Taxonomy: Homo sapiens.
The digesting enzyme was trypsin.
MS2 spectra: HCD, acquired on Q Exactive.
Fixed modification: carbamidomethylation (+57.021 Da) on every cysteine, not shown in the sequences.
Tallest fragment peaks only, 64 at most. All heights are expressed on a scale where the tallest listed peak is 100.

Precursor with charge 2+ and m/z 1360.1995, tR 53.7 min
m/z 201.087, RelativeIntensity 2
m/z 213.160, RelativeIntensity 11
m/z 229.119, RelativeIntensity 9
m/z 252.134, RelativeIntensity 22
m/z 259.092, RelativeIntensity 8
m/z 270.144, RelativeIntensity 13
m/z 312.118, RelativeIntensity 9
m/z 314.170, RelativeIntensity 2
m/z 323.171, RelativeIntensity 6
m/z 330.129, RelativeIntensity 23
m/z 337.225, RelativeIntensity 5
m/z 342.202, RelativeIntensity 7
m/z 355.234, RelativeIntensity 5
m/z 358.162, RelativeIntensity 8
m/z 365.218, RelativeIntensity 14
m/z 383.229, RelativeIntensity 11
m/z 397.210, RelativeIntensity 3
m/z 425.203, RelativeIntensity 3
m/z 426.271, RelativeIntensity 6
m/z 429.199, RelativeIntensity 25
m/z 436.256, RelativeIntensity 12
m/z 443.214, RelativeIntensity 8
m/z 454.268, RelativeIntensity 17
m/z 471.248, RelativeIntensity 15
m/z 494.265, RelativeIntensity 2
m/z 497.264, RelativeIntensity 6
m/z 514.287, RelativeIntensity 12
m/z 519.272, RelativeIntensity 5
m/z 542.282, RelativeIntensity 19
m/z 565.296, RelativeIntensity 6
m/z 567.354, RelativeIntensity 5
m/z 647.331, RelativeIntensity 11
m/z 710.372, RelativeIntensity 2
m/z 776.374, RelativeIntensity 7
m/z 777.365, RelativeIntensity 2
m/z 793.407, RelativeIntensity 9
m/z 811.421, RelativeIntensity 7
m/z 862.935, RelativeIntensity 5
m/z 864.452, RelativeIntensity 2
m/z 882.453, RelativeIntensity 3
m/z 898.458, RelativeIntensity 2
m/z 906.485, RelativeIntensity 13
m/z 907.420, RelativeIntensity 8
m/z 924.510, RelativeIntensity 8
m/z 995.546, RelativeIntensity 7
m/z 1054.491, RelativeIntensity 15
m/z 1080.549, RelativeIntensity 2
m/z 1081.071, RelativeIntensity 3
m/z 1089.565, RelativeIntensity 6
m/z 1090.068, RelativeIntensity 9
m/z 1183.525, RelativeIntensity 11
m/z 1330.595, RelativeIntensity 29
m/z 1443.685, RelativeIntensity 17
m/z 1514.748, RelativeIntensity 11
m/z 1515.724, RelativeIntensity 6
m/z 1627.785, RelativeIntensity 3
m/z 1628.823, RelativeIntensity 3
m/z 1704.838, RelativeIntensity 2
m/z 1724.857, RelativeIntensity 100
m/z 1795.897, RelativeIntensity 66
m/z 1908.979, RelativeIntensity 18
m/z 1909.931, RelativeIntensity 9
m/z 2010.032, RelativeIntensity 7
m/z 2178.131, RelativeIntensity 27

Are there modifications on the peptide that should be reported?
Modifications to report: none.

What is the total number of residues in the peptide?
Its length is 24 residues.

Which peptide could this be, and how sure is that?
IVEEAPATIAPLAIFEFMEQCAIR
Assignment confidence: 0.99

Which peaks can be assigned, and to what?
* 201.09 = int(EA)
* 213.16 = b_2
* 229.12 = int(VE)
* 252.13 = int(PAT-18)
* 259.09 = int(EE)
* 270.14 = int(PAT)
* 312.12 = int(EEA-18)
* 330.13 = int(EEA)
* 342.20 = b_3
* 358.16 = int(VEE)
* 383.23 = int(PATI)
* 429.20 = int(VEEA)
* 454.27 = int(PATIA)
* 471.25 = b_4
* 514.29 = a_5
* 519.27 = y_4
* 542.28 = b_5
* 647.33 = y_5
* 710.37 = b_7
* 776.37 = y_6
* 793.41 = b_8-18
* 811.42 = b_8
* 862.94 = y_14(2+)
* 898.46 = y_15(2+)
* 906.49 = b_9-18
* 907.42 = y_7
* 924.51 = b_9
* 995.55 = b_10
* 1054.49 = y_8
* 1080.55 = y_19-18(2+)
* 1089.57 = y_19(2+)
* 1090.07 = y_19(2+)+i
* 1183.53 = y_9
* 1330.60 = y_10
* 1443.69 = y_11
* 1627.79 = y_13
* 1724.86 = y_14
* 1795.90 = y_15
* 1908.98 = y_16
* 2010.03 = y_17
* 2178.13 = y_19